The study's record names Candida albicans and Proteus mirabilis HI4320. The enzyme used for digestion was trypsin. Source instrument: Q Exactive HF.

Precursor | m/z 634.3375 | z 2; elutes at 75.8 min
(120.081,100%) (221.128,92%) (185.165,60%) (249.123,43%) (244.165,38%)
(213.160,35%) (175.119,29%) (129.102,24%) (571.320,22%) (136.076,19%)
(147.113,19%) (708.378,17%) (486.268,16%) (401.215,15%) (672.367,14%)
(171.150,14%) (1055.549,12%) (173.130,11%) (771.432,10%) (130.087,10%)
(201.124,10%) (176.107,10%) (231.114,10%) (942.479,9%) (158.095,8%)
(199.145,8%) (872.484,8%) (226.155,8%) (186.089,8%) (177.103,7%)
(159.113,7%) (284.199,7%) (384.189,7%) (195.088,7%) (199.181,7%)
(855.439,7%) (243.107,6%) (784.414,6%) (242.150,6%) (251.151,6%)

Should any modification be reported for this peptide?
Negative.

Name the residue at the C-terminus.
Lysine, K.

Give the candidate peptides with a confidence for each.
TFFTVSVGGQPK
Probability: 99%

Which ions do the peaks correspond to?
y1 +K 147.11, y2 +P 244.17, y5 +GGQ 486.27, y7 +SV 672.37, y8 +V 771.43, y9 +T 872.48, b2 +TF 249.12, y1-H2O 129.10, y1-NH3 130.09, y2-H2O 226.16, b2-H2O 231.11, a2 221.13, int(TV-CO) 173.13, int(GQ) 186.09, int(TV) 201.12, int(GGQ) 243.11, imm(F) 120.08
Likely interfering peptide: LVLSFHGIPER/2 at m/z 634.36, with y1 175.12, b2 213.16, y3 401.22, y5 571.32, y6 708.38, y8 942.48